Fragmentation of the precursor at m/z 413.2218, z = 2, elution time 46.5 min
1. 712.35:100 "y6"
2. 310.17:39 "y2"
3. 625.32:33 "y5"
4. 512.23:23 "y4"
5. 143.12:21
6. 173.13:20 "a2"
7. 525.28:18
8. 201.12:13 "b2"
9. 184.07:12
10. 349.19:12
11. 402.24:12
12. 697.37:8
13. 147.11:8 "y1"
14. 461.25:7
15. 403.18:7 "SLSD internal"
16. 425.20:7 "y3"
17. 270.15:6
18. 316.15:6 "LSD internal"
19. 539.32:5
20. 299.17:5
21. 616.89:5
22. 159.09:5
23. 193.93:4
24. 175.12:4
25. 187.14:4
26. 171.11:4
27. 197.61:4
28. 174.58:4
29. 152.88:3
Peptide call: ISLSDYK
Est. probability: 0.99
Runners-up: none in contention
PTMs: none
Elemental formula: C37H60N8O13
Precursor mass error: +1.3 ppm
Explained intensity: 64%
Protein match: Peroxiredoxin-1 (PRDX1, Q06830)
Position in protein: 29-35
Specificity: one end was not made by the enzyme

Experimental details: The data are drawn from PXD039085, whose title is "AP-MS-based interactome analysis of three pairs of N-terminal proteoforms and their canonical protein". Organism(s): Homo sapiens. The enzyme used for digestion was trypsin. The spectra come from Q Exactive HF, and fragmentation was by HCD.